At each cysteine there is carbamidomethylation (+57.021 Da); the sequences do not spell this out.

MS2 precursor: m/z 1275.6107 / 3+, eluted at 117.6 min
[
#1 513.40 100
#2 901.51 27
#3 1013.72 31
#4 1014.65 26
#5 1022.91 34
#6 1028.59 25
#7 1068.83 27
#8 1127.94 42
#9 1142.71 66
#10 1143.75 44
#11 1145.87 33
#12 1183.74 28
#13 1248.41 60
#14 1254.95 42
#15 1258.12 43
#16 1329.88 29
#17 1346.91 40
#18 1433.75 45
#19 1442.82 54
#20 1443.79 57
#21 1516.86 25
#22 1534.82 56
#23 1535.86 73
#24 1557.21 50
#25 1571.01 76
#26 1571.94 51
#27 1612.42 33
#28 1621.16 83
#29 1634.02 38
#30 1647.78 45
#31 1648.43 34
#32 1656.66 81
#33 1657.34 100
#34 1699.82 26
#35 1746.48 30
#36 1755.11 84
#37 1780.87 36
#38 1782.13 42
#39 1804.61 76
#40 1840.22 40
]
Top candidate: AAEESREQIEDAIQ[Deamidated]GADMVFVTSGM[Oxidation]GGGTGTGAAPVVAK
Match probability: 60%
Other contenders: AAEESR[Deamidated]EQIEDAIQGADMVFVTSGM[Oxidation]GGGTGTGAAPVVAK [10%]; AAEESREQIEDAIQGADMVFVTSGM[Oxidation]GGGTGTGAAPVVAK as its M+1 isotope [5%]
Observed mass: 3823.810 Da
Ion assignments under the best match:
[
#1 513.40 100 (y5)
#2 901.51 27 (b8)
#3 1013.72 31 (n/a)
#4 1014.65 26 (n/a)
#5 1022.91 34 (b19^2)
#6 1028.59 25 (y12)
#7 1068.83 27 (y13-NH3)
#8 1127.94 42 (y25^2)
#9 1142.71 66 (y14)
#10 1143.75 44 (y14 isotope)
#11 1145.87 33 (n/a)
#12 1183.74 28 (n/a)
#13 1248.41 60 (n/a)
#14 1254.95 42 (n/a)
#15 1258.12 43 (n/a)
#16 1329.88 29 (b12 or y16-NH3)
#17 1346.91 40 (y16)
#18 1433.75 45 (y17)
#19 1442.82 54 (b13)
#20 1443.79 57 (b13 isotope)
#21 1516.86 25 (y18-H2O)
#22 1534.82 56 (y18)
#23 1535.86 73 (n/a)
#24 1557.21 50 (b31^2)
#25 1571.01 76 (n/a)
#26 1571.94 51 (n/a)
#27 1612.42 33 (n/a)
#28 1621.16 83 (b33^2)
#29 1634.02 38 (y19)
#30 1647.78 45 (n/a)
#31 1648.43 34 (n/a)
#32 1656.66 81 (b34^2)
#33 1657.34 100 (n/a)
#34 1699.82 26 (b16)
#35 1746.48 30 (n/a)
#36 1755.11 84 (b36^2)
#37 1780.87 36 (y20)
#38 1782.13 42 (n/a)
#39 1804.61 76 (b37^2)
#40 1840.22 40 (b38^2)
]

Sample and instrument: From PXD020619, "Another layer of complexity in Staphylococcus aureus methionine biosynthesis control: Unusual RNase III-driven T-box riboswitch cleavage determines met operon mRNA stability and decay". Sample organism: Staphylococcus aureus subsp. aureus str. Newman. Recorded for this sample: strain: Newman; material: cells; medium: chemically defined medium without methionine; treatment: methionine addition after methionine deprivation; dose: 10 mM methionine; time: 60 min after methionine addition; method: Orbitrap Elite, label-free. Digestion of the proteins employed trypsin. The method of fragmentation was CID. Fragment tolerance: 0.5 m/z.